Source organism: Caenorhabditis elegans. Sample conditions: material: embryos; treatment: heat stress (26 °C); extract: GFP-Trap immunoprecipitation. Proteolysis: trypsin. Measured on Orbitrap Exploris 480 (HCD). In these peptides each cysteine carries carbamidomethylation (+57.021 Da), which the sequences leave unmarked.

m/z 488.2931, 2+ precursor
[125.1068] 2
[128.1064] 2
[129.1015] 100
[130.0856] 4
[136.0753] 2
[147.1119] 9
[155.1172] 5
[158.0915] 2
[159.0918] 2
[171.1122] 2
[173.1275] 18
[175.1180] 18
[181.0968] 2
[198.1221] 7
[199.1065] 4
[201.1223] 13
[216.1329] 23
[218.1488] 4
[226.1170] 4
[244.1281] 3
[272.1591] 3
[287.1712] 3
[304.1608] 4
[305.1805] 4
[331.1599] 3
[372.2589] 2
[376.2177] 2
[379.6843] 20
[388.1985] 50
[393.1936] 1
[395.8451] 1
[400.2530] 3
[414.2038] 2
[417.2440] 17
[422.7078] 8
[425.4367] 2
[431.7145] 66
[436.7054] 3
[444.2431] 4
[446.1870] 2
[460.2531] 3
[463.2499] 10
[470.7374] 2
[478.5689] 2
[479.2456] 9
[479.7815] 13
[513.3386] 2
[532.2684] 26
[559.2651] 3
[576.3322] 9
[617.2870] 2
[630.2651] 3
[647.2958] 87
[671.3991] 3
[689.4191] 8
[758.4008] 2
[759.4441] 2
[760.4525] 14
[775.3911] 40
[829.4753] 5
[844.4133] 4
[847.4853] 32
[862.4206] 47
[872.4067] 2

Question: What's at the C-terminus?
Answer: K, that is, lysine.

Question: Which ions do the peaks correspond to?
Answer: 147.1119 y1 +K, 218.1488 y2 +A, 305.1805 y3 +S, 376.2177 y4 +A, 463.2499 y5 +S, 576.3322 y6 +I, 689.4191 y7 +L, 760.4525 y8 +A, 847.4853 y9 +S, 216.1329 b2 +KS, 287.1712 b3 +A, 400.2530 b4 +L, 513.3386 b5 +I, 671.3991 b7 +SA, 829.4753 b9 +SA, 129.1015 y1-H2O, 130.0856 y1-NH3, 201.1223 y2-NH3, 198.1221 b2-H2O, 199.1065 b2-NH3, 372.2589 a4, 479.7815 prec-NH3^2+, 272.1591 int. SAL

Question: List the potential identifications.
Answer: KSALISASAK
Reliability: 0.99

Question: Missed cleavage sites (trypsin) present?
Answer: After K1; 1 in total.

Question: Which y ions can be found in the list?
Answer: y1, y2, y3, y4, y5, y6, y7, y8 and y9.

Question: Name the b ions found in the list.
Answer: b2, b3, b4, b5, b7 and b9.